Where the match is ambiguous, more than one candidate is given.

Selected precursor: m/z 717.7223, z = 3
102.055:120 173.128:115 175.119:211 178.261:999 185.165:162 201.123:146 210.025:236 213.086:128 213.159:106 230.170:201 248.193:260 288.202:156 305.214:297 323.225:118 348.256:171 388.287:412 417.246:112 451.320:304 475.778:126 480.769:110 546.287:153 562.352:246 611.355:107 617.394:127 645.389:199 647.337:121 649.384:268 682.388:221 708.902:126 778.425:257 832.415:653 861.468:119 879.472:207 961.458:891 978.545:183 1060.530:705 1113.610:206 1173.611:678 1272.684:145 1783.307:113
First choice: SEK(+304.21)ETVIVEGQTEEIR
Match probability: 99%
Other candidates: none close
Modified residues: a TMTpro tag on K3 | Precursor error: +2.8 ppm | Bonds covered: 12 of 15 | Protein match: Neurofilament heavy polypeptide (Nefh, P19246) | Residues: 448-463 | Residues whose order the peaks leave open: S1-K3, G10-Q11
Labelled peaks: 102.055: E immonium, 173.128: internal TV-CO, 175.119: y1, 185.165: internal VI-CO, 201.123: internal TV, 213.159: internal VI, 288.202: y2, 305.214: tag ion, 417.246: y3, 480.769: b6-H2O++, 546.287: y4, 562.352: internal EK(+304.21), 647.337: y5, 649.384: b3, 778.425: b4, 832.415: y7, 861.468: b5-H2O, 879.472: b5, 961.458: y8, 978.545: b6, 1060.530: y9, 1173.611: y10, 1272.684: y11

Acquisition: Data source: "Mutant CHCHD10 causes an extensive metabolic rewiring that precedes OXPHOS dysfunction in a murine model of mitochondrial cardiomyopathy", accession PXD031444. Source organism: Mus musculus. Experimental condition: material: heart. The digestion used trypsin. Instrument and fragmentation method: Orbitrap Fusion Lumos, HCD.